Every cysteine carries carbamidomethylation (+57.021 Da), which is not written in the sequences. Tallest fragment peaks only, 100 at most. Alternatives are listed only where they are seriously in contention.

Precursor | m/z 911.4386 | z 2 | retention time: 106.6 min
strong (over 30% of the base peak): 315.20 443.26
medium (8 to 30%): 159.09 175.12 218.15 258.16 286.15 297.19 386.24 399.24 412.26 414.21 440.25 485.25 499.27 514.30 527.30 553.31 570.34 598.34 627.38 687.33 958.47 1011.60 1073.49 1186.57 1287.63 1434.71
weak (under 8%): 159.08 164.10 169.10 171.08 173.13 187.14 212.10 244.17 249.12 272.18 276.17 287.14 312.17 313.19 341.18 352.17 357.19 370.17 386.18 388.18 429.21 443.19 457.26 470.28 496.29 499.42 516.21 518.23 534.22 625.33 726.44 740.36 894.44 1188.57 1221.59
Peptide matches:
* TGQTFTIDFADTSYVR, probability 0.99
Modified residues: none; Monoisotopic mass: 1820.8581 Da; Precursor error: +2.5 ppm; Backbone bonds with an ion: 10 of 15; Species: Cupriavidus metallidurans; Neutral mass: 1820.863 Da; Order not fixed by the main ion series: T1-G2, F9-A10, T12-V15
Matched peaks:
159.08  b2
175.12  y1
287.14  b3
370.17  b4-18
388.18  b4
518.23  b5-17
625.33  y5
740.36  y6
958.47  y8
1073.49  y9
1186.57  y10
1287.63  y11
1434.71  y12

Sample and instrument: The sample derives from Cupriavidus metallidurans CH34. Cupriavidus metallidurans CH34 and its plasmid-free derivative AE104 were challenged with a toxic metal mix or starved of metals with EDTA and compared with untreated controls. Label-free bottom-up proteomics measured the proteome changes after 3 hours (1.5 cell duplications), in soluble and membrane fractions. The sample: medium: Tris-buffered mineral salt medium with sodium gluconate. For digestion, trypsin was used. Spectra were acquired by HCD fragmentation; the instrument was Orbitrap Exploris 480.